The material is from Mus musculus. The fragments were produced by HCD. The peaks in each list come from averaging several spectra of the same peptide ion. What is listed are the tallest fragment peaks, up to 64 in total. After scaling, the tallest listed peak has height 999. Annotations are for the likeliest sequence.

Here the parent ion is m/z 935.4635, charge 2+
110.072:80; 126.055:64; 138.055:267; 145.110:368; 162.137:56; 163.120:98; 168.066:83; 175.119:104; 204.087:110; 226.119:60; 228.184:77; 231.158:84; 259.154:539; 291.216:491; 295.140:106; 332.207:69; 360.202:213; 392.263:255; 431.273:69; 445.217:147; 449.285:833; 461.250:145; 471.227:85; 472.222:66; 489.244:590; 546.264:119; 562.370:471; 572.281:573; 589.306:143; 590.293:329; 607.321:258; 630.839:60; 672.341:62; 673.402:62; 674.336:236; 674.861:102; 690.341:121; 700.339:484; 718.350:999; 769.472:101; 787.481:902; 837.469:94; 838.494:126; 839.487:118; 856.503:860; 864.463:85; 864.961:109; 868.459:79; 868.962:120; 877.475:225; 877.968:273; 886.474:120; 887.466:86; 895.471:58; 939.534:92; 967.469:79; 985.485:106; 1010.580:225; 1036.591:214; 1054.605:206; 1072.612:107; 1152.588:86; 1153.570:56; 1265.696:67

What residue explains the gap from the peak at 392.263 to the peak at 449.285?
The gap is 57.022, which matches glycine (G), residue mass 57.021.

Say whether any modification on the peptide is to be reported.
Yes, this peptide carries an iTRAQ 4-plex tag on the N-terminus, phosphorylation on S8 and an iTRAQ 4-plex tag on K14.

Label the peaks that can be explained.
291.22 y1 +K(+144.10), 392.26 y2 +T, 449.29 y3 +G, 562.37 y4 +L, 787.48 y6 +PQ, 1152.59 y9 +PTS(+79.97), 259.15 b1 +(+144.10)-N, 360.20 b2 +T, 489.24 b3 +E, 590.29 b4 +T, 718.35 b5 +Q, 431.27 y3-H2O, 673.40 y5-NH3, 769.47 y6-H2O, 856.50 y7-H3PO4, 1054.61 y9-H3PO4, 472.22 b3-NH3, 572.28 b4-H2O, 700.34 b5-H2O, 231.16 a1, 332.21 a2, 461.25 a3, 886.47 precursor-H3PO4 2+, 226.12 int(QP), 145.11 tag ion

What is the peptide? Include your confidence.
{"(+144.10)-NTETQPTS(+79.97)PQLGTK(+144.10)": "98%"}

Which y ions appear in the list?
y1, y2, y3, y4, y6 and y9.

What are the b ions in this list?
b1, b2, b3, b4 and b5.